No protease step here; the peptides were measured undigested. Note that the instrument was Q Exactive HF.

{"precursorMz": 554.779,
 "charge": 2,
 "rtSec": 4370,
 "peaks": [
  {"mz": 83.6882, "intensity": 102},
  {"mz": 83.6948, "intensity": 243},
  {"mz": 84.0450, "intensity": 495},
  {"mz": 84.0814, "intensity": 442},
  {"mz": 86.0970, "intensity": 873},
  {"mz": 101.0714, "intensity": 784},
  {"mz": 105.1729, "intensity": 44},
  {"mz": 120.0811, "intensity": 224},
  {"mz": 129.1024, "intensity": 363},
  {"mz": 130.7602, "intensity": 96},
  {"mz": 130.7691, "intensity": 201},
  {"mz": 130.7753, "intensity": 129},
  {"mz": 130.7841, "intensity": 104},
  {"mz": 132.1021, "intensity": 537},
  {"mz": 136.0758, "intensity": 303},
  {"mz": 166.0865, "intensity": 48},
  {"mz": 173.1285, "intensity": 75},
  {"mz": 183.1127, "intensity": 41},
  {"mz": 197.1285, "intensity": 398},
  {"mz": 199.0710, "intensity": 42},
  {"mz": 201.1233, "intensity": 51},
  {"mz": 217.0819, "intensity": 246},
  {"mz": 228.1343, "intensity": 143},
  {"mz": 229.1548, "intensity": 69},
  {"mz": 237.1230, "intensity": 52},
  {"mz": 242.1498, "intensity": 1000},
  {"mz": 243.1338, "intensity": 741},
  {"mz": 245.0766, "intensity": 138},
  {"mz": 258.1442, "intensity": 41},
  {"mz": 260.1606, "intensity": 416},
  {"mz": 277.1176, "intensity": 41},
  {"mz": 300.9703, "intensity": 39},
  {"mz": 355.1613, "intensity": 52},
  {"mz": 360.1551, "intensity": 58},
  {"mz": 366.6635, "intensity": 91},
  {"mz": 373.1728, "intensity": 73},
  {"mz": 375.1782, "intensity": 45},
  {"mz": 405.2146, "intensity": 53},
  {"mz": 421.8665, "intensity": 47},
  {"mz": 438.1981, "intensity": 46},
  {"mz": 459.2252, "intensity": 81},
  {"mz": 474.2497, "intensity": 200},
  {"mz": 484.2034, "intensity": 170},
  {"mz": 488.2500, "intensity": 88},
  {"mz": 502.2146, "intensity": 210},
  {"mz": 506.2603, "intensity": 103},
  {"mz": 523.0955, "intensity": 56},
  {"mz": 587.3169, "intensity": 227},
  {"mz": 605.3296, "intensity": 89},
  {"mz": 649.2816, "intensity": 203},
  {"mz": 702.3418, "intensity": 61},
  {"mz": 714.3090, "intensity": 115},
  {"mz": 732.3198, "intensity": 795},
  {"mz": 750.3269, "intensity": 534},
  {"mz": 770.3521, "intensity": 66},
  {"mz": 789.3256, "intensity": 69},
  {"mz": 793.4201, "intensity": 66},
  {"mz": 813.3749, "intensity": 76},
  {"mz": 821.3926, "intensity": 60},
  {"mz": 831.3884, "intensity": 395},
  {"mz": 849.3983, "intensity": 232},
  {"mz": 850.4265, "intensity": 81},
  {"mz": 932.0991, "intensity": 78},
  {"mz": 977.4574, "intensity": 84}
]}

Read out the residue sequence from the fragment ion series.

The precursor appears at m/z 554.779 with charge 2+; its neutral mass is 1107.543 Da.

b series, reading in from the N-terminus, initial value a proton (1.007):
b2 245.0766: +244.0693 = a mass that would fit D + E, or M(+15.99) + P
b3 373.1728: +128.0962 = K
b4 502.2146: +129.0418 = E
b5 649.2816: +147.0670 = F
b6 750.3269: +101.0453 = T
b7 849.3983: +99.0714 = V
b8 977.4574: +128.0591 = Q
The gap from the last b ion to the whole peptide (MH+, less water) is 113.08, which corresponds to L/I

The steps fix [244.0693]KEFTVQL, where a mass stands for residues that they leave open. L is written for L/I.

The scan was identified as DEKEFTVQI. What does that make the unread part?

The gap of 244.0693 is DE, calculated 244.070.
Whole peptide: calculated 1107.545 Da, measured 1107.543.

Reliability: 99%
Identified fragments:
242.1498 → y2-H2O
86.0970 → Imm-L/I
732.3198 → b6-H2O
101.0714 → Imm-Q
243.1338 → y2-NH3
132.1021 → y1
750.3269 → b6
84.0450 → Imm-E-H2O
84.0814 → Imm-K-NH3
260.1606 → y2
831.3884 → b7-H2O
217.0819 → a2
849.3983 → b7
120.0811 → Imm-F
502.2146 → b4
649.2816 → b5
484.2034 → b4-H2O
228.1343 → internal-VQ
245.0766 → b2
506.2603 → internal-KEFT
366.6635 → b6-H2O++
977.4574 → b8
173.1285 → internal-TV-CO
373.1728 → b3
405.2146 → internal-KEF
355.1613 → b3-H2O
201.1233 → internal-TV
258.1442 → internal-EK
277.1176 → internal-EF
183.1127 → internal-TV-H2O